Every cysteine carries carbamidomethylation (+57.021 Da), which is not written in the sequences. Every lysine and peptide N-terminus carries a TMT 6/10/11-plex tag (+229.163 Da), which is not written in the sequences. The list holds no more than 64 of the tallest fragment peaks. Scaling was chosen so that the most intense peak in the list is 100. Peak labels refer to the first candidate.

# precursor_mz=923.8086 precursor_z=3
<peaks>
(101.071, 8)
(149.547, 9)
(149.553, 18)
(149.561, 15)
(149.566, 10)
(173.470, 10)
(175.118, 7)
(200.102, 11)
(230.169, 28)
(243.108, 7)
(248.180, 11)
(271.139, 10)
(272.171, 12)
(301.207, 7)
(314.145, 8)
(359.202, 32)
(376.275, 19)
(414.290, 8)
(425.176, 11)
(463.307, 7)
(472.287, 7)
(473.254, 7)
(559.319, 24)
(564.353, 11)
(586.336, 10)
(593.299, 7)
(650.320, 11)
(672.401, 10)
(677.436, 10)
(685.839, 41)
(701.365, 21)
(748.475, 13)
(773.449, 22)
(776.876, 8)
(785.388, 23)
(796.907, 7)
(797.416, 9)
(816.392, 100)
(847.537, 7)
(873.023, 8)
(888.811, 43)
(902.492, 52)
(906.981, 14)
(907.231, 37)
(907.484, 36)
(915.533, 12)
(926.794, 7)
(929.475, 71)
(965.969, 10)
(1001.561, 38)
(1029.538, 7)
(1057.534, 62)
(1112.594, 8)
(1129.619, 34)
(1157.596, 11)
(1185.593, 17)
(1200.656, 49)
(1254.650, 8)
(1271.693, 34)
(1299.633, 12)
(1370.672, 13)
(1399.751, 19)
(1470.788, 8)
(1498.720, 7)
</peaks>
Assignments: b5 = 816.392, b6 = 929.475, b7 = 1057.534, y8 = 902.492, y11 = 1200.656, y9 = 1001.561, y10 = 1129.619, y12 = 1271.693, y3 = 359.202, intact tag = 230.169, y5 = 559.319, y7 = 773.449, b4 = 701.365, y13 = 1399.751, b8 = 1185.593, b10 = 1370.672, b9 = 1299.633, y2 = 272.171, a8 = 1157.596, int. AQ = 200.102, y6 = 672.401, b3 = 586.336, int. AQA = 271.139, y10-NH3 = 1112.594, imm(Q) = 101.071, int. QNA = 314.145, y14 = 1470.788, y1 = 175.118, int. QN = 243.108, b11 = 1498.720, y4 = 472.287, b2 = 473.254, a7 = 1029.538
Proposed sequence: DQLDDIQQNAQAAQVETLSISPR [99%]
Mods: only the fixed ones
Mass error: -3.7 ppm
Matched intensity: 63%
Bond coverage: 21 of 22
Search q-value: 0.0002
Source protein: Uncharacterized protein (CTHT_0060540, G0SF23)
Position in protein: 334-356
Order not fixed by the main ion series: D1-Q2

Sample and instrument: The sample was taken from Thermochaetoides thermophila. The enzyme used for digestion was trypsin. Acquired on Q Exactive Plus with HCD.